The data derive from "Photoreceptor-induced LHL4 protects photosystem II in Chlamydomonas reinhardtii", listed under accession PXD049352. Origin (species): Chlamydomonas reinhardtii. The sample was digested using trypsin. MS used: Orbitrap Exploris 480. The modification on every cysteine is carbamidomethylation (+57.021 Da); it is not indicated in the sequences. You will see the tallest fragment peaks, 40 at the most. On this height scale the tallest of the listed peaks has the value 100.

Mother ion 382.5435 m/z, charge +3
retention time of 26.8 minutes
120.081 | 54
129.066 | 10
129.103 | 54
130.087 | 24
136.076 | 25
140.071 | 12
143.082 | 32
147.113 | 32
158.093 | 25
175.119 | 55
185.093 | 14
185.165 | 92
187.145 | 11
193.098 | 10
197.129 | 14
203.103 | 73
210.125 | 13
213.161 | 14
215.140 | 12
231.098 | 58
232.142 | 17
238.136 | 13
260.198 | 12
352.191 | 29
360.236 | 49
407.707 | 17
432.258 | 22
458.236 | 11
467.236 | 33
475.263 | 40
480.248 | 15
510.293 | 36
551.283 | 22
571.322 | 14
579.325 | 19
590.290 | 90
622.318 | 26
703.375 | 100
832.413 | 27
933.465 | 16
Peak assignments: 158.093 = y1-NH3, 175.119 = y1, 185.165 = a2, 187.145 = internal IT-CO, 197.129 = internal IT-H2O, 203.103 = internal TE-CO, 213.161 = b2, 215.140 = internal IT, 231.098 = internal TE, 232.142 = y2, 238.136 = y4^2+, 352.191 = y6^2+, 360.236 = y3, 407.707 = y7-H2O^2+, 458.236 = y4-NH3, 467.236 = y8^2+, 475.263 = y4, 590.290 = y5, 703.375 = y6, 832.413 = y7, 933.465 = y8
Shortlist: {"VITEIDDKGR": "very high"}
Molecular formula: C48H84N14O18
Monoisotopic mass: 1144.6088 Da
Explained intensity: 64%
Bond coverage: 8 of 9
Source protein: Uncharacterized protein (CHLRE_10g444750v5, A0A2K3DAS4)
Position in protein: 127-136
Neutral mass: 1144.609 Da
Order not shown by the fragments: V1-I2